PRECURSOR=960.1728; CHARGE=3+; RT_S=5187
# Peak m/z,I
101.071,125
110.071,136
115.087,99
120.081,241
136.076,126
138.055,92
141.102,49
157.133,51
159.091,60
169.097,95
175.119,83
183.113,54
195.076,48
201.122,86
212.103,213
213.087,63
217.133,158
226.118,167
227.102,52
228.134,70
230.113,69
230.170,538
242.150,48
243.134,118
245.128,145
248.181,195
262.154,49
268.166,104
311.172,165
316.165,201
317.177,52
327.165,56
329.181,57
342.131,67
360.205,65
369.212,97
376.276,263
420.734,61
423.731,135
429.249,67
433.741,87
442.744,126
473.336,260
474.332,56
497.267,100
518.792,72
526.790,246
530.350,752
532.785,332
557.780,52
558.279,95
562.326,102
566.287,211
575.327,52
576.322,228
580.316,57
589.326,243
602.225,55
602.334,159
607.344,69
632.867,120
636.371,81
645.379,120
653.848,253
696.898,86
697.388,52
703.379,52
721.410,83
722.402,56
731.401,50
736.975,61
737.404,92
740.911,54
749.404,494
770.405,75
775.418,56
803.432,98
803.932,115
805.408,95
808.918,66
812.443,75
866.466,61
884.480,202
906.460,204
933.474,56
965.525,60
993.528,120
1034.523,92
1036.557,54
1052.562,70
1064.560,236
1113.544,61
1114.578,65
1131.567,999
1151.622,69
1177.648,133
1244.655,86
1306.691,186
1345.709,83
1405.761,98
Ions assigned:
mz,ion
376.28,y1
530.35,y3
645.38,y4
805.41,y5
906.46,y6
1034.52,y7
1131.57,y8
566.29,y8++
1244.66,y9
1345.71,y10
602.33,b3
749.40,b4
423.73,b5++
993.53,b6
497.27,b6++
1064.56,b7
532.79,b7++
1177.65,b8
589.33,b8++
1306.69,b9
653.85,b9++
1405.76,b10
703.38,b10++
1113.54,y8-H2O
557.78,y8-NH3++
731.40,b4-H2O
580.32,b8-H2O++
721.41,a4
965.53,a6
212.10,internal QT-H2O
217.13,internal FP-CO
226.12,internal PQ
228.13,internal VQ
230.11,internal QT
243.13,internal LE
245.13,internal FP
311.17,internal VQT-H2O
316.17,internal PFA
327.17,internal PQT
329.18,internal VQT
429.25,internal PFAL
602.23,internal PQTC(cam)D
101.07,Q immonium
120.08,F immonium
230.17,whole tag
Plausible peptides: {"K(tmt)DEFPFALEVQTLPQTC(cam)DGPK(tmt)": "98%"}
PTMs: a TMT 6/10/11-plex tag on K1, carbamidomethylation on C17 and a TMT 6/10/11-plex tag on K21 | Molecular formula: C124[13C]8H206N28[15N]2O39S | Calculated mass: 2877.4988 Da | Mass error: -0.8 ppm | Cleavages seen: 17 of 20

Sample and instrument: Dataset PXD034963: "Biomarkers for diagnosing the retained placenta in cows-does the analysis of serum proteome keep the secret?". Sample species: Bos taurus. Serum proteins (35 µg) reduced with DTT, alkylated with iodoacetamide, acetone-precipitated, trypsin-digested, TMT sixplex labelled with pooled internal standard; nanoLC on C18 50 cm column, 120 min gradient, Q Exactive DDA. Sample conditions: material: serum; time: 12-24 h after calving; mixed groups: retained placenta and physiologic puerperium samples plus pooled internal standard. Enzyme used for proteolysis: trypsin. The instrument used was Q Exactive.